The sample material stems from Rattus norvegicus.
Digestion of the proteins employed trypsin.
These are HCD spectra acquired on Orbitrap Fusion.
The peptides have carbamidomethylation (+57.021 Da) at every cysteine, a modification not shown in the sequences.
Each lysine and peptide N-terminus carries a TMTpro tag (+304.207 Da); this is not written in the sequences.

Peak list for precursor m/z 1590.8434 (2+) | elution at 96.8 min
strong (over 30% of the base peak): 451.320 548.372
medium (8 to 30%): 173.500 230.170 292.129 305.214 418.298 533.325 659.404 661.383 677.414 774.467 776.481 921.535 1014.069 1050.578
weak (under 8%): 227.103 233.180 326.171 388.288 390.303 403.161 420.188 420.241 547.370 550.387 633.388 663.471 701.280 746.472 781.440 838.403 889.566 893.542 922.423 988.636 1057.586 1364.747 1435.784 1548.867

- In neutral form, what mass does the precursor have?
  3179.672 Da; that is (m/z − 1.00728) times 2.

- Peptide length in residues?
  21 residues.

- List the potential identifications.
  LDQLFEM(ox)ADQYQYQVVLVEPK
How sure: secure, 99%
Competing matches: nothing close

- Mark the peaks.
  internal EP at 227.103, internal QY at 292.129, tag ion at 305.214, internal VEP at 326.171, a1 at 390.303, b1 at 418.298, internal QYQ at 420.188, y1 at 451.320, b2 at 533.325, y2 at 548.372, a3 at 633.388, y3-H2O at 659.404, b3 at 661.383, y3 at 677.414, a4 at 746.472, b4 at 774.467, y4 at 776.481, y5 at 889.566, a5 at 893.542, b5 at 921.535, y6 at 988.636, b6 at 1050.578